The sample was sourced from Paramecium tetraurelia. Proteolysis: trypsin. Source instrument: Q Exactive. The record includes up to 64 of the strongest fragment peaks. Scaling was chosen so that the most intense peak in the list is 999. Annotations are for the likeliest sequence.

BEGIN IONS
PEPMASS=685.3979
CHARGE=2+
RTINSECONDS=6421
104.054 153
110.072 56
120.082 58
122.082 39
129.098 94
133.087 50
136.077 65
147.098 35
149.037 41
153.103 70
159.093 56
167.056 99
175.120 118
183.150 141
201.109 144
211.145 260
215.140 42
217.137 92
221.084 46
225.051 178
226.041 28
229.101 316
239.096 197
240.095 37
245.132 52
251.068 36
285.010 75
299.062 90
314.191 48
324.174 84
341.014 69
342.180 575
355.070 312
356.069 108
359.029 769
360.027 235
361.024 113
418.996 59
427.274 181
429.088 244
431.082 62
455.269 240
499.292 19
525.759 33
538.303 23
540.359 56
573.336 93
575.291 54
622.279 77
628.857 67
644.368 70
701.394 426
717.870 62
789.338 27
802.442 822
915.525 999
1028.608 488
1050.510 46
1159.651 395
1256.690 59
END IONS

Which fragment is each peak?
175.120,y1
573.336,y5
644.368,y6
701.394,y7
802.442,y8
915.525,y9
1028.608,y10
1159.651,y11
1256.690,y12
628.857,y12++
211.145,b2
342.180,b3
455.269,b4
499.292,y4-NH3
324.174,b3-H2O
183.150,a2
314.191,a3
427.274,a4
215.140,internal-LT
217.137,internal-MI-CO
229.101,internal-PM
245.132,internal-MI
104.054,imm(M)

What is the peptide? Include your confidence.
LPMILTGAGVLER [high, 99%]

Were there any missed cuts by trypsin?
No missed cleavages.

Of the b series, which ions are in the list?
b2, b3 and b4.